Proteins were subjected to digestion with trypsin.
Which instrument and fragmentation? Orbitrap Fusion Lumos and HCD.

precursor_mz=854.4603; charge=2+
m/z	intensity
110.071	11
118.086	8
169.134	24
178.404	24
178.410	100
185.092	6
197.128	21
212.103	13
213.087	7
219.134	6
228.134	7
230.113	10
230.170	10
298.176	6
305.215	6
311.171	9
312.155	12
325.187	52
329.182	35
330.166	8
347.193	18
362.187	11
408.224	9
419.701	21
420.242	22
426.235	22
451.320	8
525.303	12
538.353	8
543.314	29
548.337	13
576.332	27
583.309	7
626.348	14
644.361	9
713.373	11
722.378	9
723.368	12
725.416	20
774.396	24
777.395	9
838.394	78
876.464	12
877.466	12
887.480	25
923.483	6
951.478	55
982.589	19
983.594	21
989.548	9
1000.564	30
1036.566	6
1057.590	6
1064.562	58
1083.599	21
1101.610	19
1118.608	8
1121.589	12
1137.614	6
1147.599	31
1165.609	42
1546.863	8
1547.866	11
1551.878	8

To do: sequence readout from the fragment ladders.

Since the precursor at m/z 854.4603 has charge 2+, its neutral mass is 1706.906 Da.

From a start of water plus a proton (19.018), the y ions read from the C-terminal end:
y1 118.086: +99.068 = V
y2 219.134: +101.048 = T
y3 347.193: +128.059 = Q
y5 543.314: +196.121 = possibly P + V (order not shown)
y6 644.361: +101.047 = T
Going from the last y ion to the whole peptide (MH+): 1063.55 = a gap of unknown composition

b series read N-terminus first; origin at a proton (1.007):
b1 420.242: +419.235 = D with the terminal +304.21
b(n) 576.332: +156.090 = possibly R, or G + V (order not shown)
b(n) 723.368: +147.036 = M(+15.99)
b(n) 838.394: +115.026 = D
b(n) 951.478: +113.084 = L/I
b(n) 1064.562: +113.084 = L/I
b(n) 1165.609: +101.047 = T

Together the steps give (tmtpro)-D[156.090]M(ox)DLLT[196.121]QTV, with each open stretch written as its mass. Each L may be isoleucine.

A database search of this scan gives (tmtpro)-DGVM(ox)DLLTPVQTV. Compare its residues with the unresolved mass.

156.090 Da is GV, whose residues add up to 156.090.
196.121 Da is PV, whose residues add up to 196.121.
Calculated mass 1706.909 Da; observed 1706.906 Da.

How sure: 99%
Fragment assignments:
- 838.394: b5
- 1064.562: b7
- 951.478: b6
- 325.187: internal-PVQ
- 1165.609: b8
- 329.182: y3-H2O
- 1147.599: b8-H2O
- 1000.564: b7-CH4SO
- 543.314: y5
- 576.332: b3
- 887.480: b6-CH4SO
- 774.396: b5-CH4SO
- 426.235: internal-TPVQ
- 420.242: b1
- 1101.610: b8-CH4SO
- 347.193: y3
- 626.348: y6-H2O
- 548.337: a3
- 525.303: y5-H2O
- 723.368: b4
- 644.361: y6
- 330.166: y3-NH3
- 118.086: y1
- 298.176: internal-TPV
- 923.483: a6
- 1137.614: a8
- 219.134: y2
- 305.215: cleaved tag
- 1036.566: a7